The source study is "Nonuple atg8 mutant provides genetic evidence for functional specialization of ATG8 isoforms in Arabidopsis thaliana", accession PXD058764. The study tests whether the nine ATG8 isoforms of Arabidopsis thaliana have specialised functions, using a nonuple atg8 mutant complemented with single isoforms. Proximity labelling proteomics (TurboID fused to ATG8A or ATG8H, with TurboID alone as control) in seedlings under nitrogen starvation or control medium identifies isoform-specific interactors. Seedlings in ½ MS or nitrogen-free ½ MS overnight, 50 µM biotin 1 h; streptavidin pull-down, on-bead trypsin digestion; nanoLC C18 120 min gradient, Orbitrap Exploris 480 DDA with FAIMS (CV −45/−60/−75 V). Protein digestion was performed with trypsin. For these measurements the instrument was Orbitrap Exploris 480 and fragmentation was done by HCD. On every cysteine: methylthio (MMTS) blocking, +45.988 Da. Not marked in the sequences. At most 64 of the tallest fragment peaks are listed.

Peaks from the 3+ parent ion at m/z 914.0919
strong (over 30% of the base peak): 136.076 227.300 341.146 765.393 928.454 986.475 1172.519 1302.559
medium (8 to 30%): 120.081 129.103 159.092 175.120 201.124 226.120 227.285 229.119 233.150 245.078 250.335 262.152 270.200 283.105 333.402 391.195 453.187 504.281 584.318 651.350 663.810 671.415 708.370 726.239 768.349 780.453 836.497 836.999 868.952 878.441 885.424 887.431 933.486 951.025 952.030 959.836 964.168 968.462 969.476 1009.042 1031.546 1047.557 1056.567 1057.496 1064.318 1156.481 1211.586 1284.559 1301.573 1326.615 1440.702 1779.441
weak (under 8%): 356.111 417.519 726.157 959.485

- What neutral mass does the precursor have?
  From (m/z − 1.00728) × 3 we get 2739.254 Da.

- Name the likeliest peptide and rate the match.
    VTVFHWDTPQDLEDEYGGFLSER	99%

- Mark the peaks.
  [(765.393, "y7"), (928.454, "y8"), (1172.519, "y10"), (341.146, "int PQD"), (986.475, "b8"), (136.076, "immonium Y"), (1326.615, "b11"), (391.195, "y3"), (1057.496, "y9"), (1301.573, "y11"), (885.424, "b7"), (201.124, "b2"), (663.810, "b11 2+"), (708.370, "y6"), (504.281, "y4"), (584.318, "b5"), (120.081, "immonium F"), (175.120, "y1"), (968.462, "b8-H2O"), (1211.586, "b10"), (229.119, "int DL"), (651.350, "y5"), (226.120, "int PQ"), (159.092, "immonium W"), (245.078, "int ED")]

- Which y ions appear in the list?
  y1, y3, y4, y5, y6, y7, y8, y9, y10 and y11.

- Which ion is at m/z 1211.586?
  The m/z 1211.586 peak is b10, meaning the first 10 residues (VTVFHWDTPQ), charge 1+.

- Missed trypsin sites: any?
  Count: 0.